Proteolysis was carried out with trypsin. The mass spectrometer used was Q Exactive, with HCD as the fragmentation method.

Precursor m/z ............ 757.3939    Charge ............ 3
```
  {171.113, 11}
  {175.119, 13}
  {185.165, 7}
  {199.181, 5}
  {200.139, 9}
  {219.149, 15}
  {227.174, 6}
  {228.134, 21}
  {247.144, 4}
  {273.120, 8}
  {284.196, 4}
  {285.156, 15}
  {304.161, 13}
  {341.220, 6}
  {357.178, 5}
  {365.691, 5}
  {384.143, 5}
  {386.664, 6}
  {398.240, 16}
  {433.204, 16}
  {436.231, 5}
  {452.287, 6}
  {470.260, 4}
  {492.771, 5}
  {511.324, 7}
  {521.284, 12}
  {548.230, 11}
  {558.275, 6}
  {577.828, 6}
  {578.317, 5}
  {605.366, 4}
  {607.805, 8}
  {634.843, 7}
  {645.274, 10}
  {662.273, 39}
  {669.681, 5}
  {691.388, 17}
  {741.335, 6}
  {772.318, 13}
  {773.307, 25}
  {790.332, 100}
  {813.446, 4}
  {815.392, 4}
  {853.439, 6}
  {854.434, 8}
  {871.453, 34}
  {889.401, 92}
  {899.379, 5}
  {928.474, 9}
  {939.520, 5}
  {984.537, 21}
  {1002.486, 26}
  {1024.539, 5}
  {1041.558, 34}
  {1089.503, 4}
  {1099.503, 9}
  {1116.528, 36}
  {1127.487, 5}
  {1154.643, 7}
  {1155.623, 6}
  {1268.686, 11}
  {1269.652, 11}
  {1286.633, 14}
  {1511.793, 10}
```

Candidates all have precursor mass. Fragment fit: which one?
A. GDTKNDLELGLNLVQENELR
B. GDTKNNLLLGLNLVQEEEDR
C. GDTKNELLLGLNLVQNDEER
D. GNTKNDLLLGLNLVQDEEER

C, namely GDTKNELLLGLNLVQNDEER. Series b and y, matched ions: 1 for A, 2 for B, 22 for C and 4 for D.

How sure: 99%
Matched peaks: 171.113 (int LG), 175.119 (y1+), 199.181 (int LL-CO), 200.139 (int LN-CO), 227.174 (int LL), 228.134 (int LN), 284.196 (int LLG), 285.156 (int GLN), 304.161 (y2+), 341.220 (int LNL), 357.178 (int NEL), 386.664 (y6-H2O++), 398.240 (int LGLN), 433.204 (y3+), 436.231 (b8++), 470.260 (int NELL), 492.771 (b9++), 521.284 (b10++), 548.230 (y4+), 577.828 (b11++), 634.843 (b12++), 662.273 (y5+), 691.388 (b13++), 741.335 (b7-NH3+), 772.318 (y6-H2O+), 773.307 (y6-NH3+), 790.332 (y6+), 813.446 (y14++), 853.439 (b8-H2O+), 871.453 (b8+), 889.401 (y7+), 984.537 (b9+), 1002.486 (y8+), 1024.539 (b10-NH3+), 1041.558 (b10+), 1099.503 (y9-NH3+), 1116.528 (y9+), 1154.643 (b11+), 1268.686 (b12+), 1286.633 (y11+)